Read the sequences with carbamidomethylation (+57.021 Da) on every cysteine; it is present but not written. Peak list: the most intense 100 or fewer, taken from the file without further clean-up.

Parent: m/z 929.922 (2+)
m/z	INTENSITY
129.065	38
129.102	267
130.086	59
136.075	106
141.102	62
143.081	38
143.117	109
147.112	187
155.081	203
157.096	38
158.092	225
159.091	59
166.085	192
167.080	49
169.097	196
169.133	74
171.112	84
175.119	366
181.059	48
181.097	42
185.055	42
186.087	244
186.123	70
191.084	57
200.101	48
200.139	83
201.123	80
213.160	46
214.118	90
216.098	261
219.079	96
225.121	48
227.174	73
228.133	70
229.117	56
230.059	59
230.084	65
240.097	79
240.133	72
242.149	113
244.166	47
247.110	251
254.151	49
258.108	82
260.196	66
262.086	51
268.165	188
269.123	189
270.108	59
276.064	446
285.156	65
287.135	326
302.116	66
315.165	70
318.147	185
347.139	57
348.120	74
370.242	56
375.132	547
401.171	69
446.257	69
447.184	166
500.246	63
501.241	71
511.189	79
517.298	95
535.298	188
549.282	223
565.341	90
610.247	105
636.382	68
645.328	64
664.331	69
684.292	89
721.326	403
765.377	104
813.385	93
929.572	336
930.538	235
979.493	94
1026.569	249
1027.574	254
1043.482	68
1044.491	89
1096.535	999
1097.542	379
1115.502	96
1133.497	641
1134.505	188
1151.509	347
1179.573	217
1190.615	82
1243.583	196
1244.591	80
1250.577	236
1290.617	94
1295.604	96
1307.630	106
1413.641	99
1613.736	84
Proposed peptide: CDVLQM[Oxidation]PSVYDFNVR (prob. 0.99)
PTMs: oxidation on M6
Chemical formula: C80H123N21O26S2
Intensity explained: 28%
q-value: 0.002
From protein: Uncharacterized protein (PANT1444_LOCUS6534, A0A7S0EF01)
Location: 556-570
Measured neutral mass: 1857.829 Da
Stretches of unproven order: C1-D2, L4-Q5, S8-V9, Y10-D11, F12-V14
Fragment ions: 175.119 y1 | 535.298 y4 | 813.385 y6 | 500.246 y8++ | 1096.535 y9 | 1243.583 y10 | 276.064 b2 | 375.132 b3 | 158.092 y1-NH3 | 1179.573 y10-CH4SO | 1307.630 y11-CH4SO | 347.139 a3 | 136.075 imm. Y | 1097.542 y9 iso1 | 1244.591 y10 iso1

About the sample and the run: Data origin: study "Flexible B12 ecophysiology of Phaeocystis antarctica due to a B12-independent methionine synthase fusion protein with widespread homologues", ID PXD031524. The sample under study is from Phaeocystis antarctica. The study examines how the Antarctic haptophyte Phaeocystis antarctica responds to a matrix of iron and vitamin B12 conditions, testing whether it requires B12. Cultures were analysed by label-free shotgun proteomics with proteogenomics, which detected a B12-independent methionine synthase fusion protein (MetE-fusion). The protease here was trypsin. Instrument of acquisition: Q Exactive.